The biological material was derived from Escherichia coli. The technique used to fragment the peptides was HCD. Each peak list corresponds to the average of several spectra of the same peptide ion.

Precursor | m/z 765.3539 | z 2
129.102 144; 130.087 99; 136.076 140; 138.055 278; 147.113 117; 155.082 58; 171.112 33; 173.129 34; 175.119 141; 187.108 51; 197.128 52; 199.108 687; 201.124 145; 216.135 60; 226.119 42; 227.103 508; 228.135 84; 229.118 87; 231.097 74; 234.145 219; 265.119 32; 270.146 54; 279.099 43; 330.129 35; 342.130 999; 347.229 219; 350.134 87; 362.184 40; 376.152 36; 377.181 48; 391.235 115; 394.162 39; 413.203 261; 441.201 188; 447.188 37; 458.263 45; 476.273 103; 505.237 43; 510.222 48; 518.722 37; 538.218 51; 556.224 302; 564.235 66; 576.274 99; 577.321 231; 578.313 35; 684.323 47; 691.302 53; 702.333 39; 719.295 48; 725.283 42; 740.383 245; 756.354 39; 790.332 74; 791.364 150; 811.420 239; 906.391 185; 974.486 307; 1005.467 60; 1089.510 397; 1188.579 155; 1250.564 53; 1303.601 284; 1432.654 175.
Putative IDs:
- PEDVDYAYTELSK [secure]
Elemental formula: C68H100N14O26
Calculated monoisotopic mass: 1528.6933 Da
Intensity explained: 78%
Bonds covered: 12 of 12
From protein: Fructose-bisphosphate aldolase class 2 (fbaA, P0AB71)
Position in protein: 200-212
Taxon: Escherichia coli
Residues the ladder does not order: none
Peak assignments: 129.102 [y1-H2O], 130.087 [y1-NH3], 136.076 [Imm-Y], 147.113 [y1], 173.129 [int. LS-CO], 199.108 [a2], 201.124 [int. LS], 216.135 [y2-H2O], 227.103 [b2], 231.097 [int. TE], 234.145 [y2], 265.119 [int. YT], 279.099 [int. DY], 330.129 [int. DVD], 342.130 [b3], 347.229 [y3], 350.134 [int. DYA], 362.184 [y6-NH3++], 376.152 [int. YTE-H2O], 394.162 [int. YTE], 413.203 [a4], 441.201 [b4], 458.263 [y4-H2O], 476.273 [y4], 538.218 [b5-H2O], 556.224 [b5], 577.321 [y5], 691.302 [a6], 719.295 [b6], 740.383 [y6], 756.354 [precursor-H2O++], 790.332 [b7], 811.420 [y7], 974.486 [y8], 1089.510 [y9], 1188.579 [y10], 1303.601 [y11], 1432.654 [y12]